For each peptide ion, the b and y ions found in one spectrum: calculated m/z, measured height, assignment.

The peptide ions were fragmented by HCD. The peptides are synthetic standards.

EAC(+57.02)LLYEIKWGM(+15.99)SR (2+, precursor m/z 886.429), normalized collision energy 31
175.119 8 (y1+)
201.087 5 (b2+)
262.151 8 (y2+)
361.118 100 (b3+)
409.186 4 (y3+)
447.237 3 (y7++)
466.208 38 (y4+)
474.202 58 (b4+)
511.758 2 (y8++)
587.286 39 (b5+)
593.290 17 (y9++)
649.832 15 (y10++)
652.287 66 (y5+)
706.374 14 (y11++)
750.349 15 (b6+)
780.382 57 (y6+)
786.389 29 (y12++)
821.908 12 (y13++)
879.392 19 (b7+)
893.466 43 (y7+)
992.476 8 (b8+)
1022.509 53 (y8+)
1120.571 2 (b9+)
1185.572 92 (y9+)
1298.656 38 (y10+)
1306.650 8 (b10+)
1363.672 2 (b11+)
1411.740 12 (y11+)
1571.771 2 (y12+)

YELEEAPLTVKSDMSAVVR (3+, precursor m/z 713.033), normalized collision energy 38
175.119 33 (y1+)
274.187 5 (y2+)
293.113 98 (b2+)
406.197 5 (b3+)
444.293 8 (y4+)
496.763 13 (y9++)
531.325 13 (y5+)
596.821 5 (y11++)
653.363 8 (y12++)
662.365 50 (y6+)
701.890 34 (y13++)
737.408 11 (y14++)
777.392 21 (y7+)
864.424 100 (y8+)
866.451 19 (y16++)
992.519 80 (y9+)
1091.588 47 (y10+)
1192.635 42 (y11+)
1305.719 12 (y12+)
1402.772 33 (y13+)

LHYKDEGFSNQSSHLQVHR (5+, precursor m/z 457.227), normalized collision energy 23
175.119 5 (y1+)
251.150 18 (b2+)
312.178 6 (y2+)
321.842 3 (y8+++)
326.698 4 (y5++)
329.171 3 (b5++)
364.528 4 (y9+++)
395.228 13 (y6++)
397.852 5 (b10+++)
402.543 2 (y10+++)
411.246 4 (y3+)
414.214 4 (b3+)
422.203 4 (b7++)
431.553 3 (y11+++)
438.744 38 (y7++)
440.539 3 (b11+++)
469.549 2 (b12+++)
482.260 100 (y8++)
495.738 16 (b8++)
539.254 23 (b9++)
546.289 14 (y9++)
596.275 17 (b10++)
603.310 4 (y10++)
646.826 3 (y11++)
652.389 4 (y5+)
660.304 4 (b11++)

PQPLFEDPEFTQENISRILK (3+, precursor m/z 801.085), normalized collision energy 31
147.113 8 (y1+)
187.144 15 (y3++)
226.119 100 (b2+)
260.197 5 (y2+)
323.171 2 (b3+)
373.281 3 (y3+)
436.255 4 (b4+)
529.382 2 (y4+)
583.324 3 (b5+)
616.414 8 (y5+)
674.883 3 (y11++)
729.498 3 (y6+)
787.930 41 (y13++)
827.393 5 (b7+)
843.541 9 (y7+)
845.444 14 (y14++)
909.965 10 (y15++)
972.584 8 (y8+)
983.499 21 (y16++)
1040.042 8 (y17++)
1053.489 3 (b9+)
1071.529 2 (b18++)
1088.568 88 (y18++)
1100.642 5 (y9+)
1201.690 8 (y10+)
1348.758 5 (y11+)
1574.854 21 (y13+)
1689.881 4 (y14+)
1818.923 2 (y15+)

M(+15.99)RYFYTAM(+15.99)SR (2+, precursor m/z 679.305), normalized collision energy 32
175.119 100 (y1+)
262.151 47 (y2+)
304.144 12 (b2+)
480.223 28 (y4+)
581.271 57 (y5+)
605.787 56 (y9++)
614.276 22 (b4+)
744.334 69 (y6+)
777.339 25 (b5+)
878.387 17 (b6+)
891.403 74 (y7+)
949.424 34 (b7+)
1054.466 81 (y8+)
1096.459 20 (b8+)

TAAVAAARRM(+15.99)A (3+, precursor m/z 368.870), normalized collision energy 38
173.092 34 (b2+)
237.090 1 (y2+)
244.129 4 (b3+)
310.668 1 (y5++)
346.187 2 (y6++)
381.706 4 (y7++)
393.191 1 (y3+)
431.240 9 (y8++)
434.759 100 (b9++)
466.758 6 (y9++)
502.277 1 (y10++)
691.367 1 (y6+)
762.404 1 (y7+)

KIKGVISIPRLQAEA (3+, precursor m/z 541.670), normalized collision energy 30
219.098 4 (y2+)
242.186 4 (b2+)
290.135 2 (y3+)
320.231 6 (b6++)
363.747 7 (b7++)
370.281 3 (b3+)
392.719 8 (y7++)
420.289 12 (b8++)
526.371 12 (b5+)
546.866 3 (b10++)
603.408 2 (b11++)
639.455 11 (b6+)
667.438 17 (b12++)
702.956 38 (b13++)
726.487 38 (b7+)
767.477 32 (b14++)
784.431 100 (y7+)
839.571 11 (b8+)
897.515 6 (y8+)
984.547 4 (y9+)

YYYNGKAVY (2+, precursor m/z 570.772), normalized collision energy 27
182.081 100 (y1+)
281.150 8 (y2+)
327.134 52 (b2+)
430.701 4 (b7++)
480.235 5 (b8++)
489.240 6 (y8++)
537.303 14 (y5+)
651.346 25 (y6+)
814.409 87 (y7+)
860.394 21 (b7+)
959.462 41 (b8+)
977.473 20 (y8+)

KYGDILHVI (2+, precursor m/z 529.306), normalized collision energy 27
132.102 29 (y1+)
231.170 34 (y2+)
292.166 11 (b2+)
368.229 19 (y3+)
414.224 100 (b7++)
463.758 37 (b8++)
690.382 23 (b6+)
766.446 50 (y7+)
827.441 46 (b7+)
929.509 62 (y8+)

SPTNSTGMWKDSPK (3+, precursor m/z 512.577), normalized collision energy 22
147.113 5 (y1+)
185.092 22 (b2+)
286.140 4 (b3+)
331.198 8 (y3+)
380.703 5 (y6++)
446.223 6 (y7++)
446.225 6 (y4+)
474.734 5 (y8++)
525.258 7 (y9++)
568.774 19 (y10++)
574.320 6 (y5+)
603.266 8 (b11++)
625.795 31 (y11++)
645.284 3 (b7+)
676.319 100 (y12++)
724.846 9 (y13++)
760.399 3 (y6+)

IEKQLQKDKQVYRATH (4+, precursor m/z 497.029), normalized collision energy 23
156.077 7 (y1+)
243.134 17 (b2+)
370.719 2 (b6++)
373.196 4 (y9+++)
415.895 5 (y10+++)
437.730 2 (y7++)
458.581 4 (y11+++)
484.263 3 (y4+)
492.280 4 (b8++)
496.276 5 (y12+++)
499.287 3 (b4+)
501.778 8 (y8++)
538.962 13 (y13+++)
559.291 9 (y9++)
581.660 100 (y14+++)
610.679 13 (b15+++)
623.339 7 (y10++)
624.674 92 (y15+++)
647.326 3 (y5+)
687.368 2 (y11++)
743.910 3 (y12++)
807.939 3 (y13++)